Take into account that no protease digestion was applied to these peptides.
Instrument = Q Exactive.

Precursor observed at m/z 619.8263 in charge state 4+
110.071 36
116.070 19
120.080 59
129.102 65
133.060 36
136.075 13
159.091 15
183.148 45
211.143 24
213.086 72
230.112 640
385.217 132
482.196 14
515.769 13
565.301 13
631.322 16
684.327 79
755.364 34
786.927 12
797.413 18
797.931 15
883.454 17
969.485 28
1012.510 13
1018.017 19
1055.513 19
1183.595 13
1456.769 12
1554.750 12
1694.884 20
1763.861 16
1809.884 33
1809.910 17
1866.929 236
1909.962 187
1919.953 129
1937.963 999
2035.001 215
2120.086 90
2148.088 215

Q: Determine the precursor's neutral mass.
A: The expression (m/z − 1.00728) × 4 evaluates to 2475.276 Da.

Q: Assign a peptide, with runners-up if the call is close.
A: RLDPSDAKFVDVIHTDGAPIVPN (99%)

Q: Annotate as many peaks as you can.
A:
b18: 1937.963
y2: 230.112
b17: 1866.929
b20: 2148.088
b19: 2035.001
a18: 1909.962
b3: 385.217
b18-H2O: 1919.953
b6: 684.327
y2-NH3: 213.086
F immonium: 120.080
int(PI-CO): 183.148
y1: 133.060
H immonium: 110.071
b7: 755.364
b18(2+): 969.485
int(PI): 211.143
b15: 1694.884
b19(2+): 1018.017
b14(2+): 797.413
b16: 1809.910
b8: 883.454
b9-H2O: 1012.510
b9(2+): 515.769
b10(2+): 565.301
b13: 1456.769

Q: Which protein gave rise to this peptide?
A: Pancreatic triacylglycerol lipase (PNLIP, P16233, Homo sapiens), residues 207 to 229.

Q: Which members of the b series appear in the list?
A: b3, b6, b7, b8, b9, b10, b13, b14, b15, b16, b17, b18, b19 and b20.

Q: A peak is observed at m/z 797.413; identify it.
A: m/z 797.413 is due to b14(2+), that is, the first 14 residues (RLDPSDAKFVDVIH), charge 2+.

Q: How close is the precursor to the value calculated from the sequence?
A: By calculation the m/z is 619.8262, which means an error of +0.1 ppm.